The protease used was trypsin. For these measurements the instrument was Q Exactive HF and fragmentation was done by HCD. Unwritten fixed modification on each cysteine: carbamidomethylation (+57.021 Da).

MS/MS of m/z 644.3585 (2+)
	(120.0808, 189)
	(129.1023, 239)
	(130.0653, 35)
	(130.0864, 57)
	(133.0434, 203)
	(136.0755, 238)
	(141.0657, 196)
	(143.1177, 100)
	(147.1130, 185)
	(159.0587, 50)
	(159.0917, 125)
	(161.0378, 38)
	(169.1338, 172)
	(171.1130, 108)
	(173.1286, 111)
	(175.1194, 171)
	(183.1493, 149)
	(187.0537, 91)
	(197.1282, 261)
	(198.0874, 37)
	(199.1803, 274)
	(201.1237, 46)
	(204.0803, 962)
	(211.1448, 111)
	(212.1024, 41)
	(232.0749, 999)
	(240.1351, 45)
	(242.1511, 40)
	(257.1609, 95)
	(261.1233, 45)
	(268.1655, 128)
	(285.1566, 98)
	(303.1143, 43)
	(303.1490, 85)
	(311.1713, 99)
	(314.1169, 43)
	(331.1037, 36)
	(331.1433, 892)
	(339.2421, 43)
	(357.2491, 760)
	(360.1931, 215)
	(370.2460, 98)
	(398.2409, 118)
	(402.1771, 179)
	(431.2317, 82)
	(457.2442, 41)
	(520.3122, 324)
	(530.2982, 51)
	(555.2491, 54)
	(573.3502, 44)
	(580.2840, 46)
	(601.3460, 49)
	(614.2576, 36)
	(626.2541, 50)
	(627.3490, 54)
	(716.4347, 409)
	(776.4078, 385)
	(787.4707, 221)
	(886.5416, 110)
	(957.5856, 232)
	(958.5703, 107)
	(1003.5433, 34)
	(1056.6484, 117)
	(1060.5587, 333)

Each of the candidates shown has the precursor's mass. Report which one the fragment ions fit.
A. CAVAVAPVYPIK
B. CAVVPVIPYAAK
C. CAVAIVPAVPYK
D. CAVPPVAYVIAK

Best fit: A
Matched b and y fragment ions: 11 for A, 5 for B, 7 for C and 5 for D.

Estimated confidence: almost certain
Fragment annotation:
147.1130 → y1
357.2491 → y3
520.3122 → y4
716.4347 → y6
787.4707 → y7
886.5416 → y8
957.5856 → y9
1056.6484 → y10
232.0749 → b2
331.1433 → b3
402.1771 → b4
129.1023 → y1-H2O
130.0864 → y1-NH3
133.0434 → a1
204.0803 → a2
303.1490 → a3
143.1177 → int AV-CO
169.1338 → int PV-CO
171.1130 → int AV
183.1493 → int PI-CO
197.1282 → int PV
211.1448 → int PI
242.1511 → int AVA
261.1233 → int YP
268.1655 → int VAP
360.1931 → int PVY
431.2317 → int APVY
457.2442 → int PVYP
136.0755 → immonium Y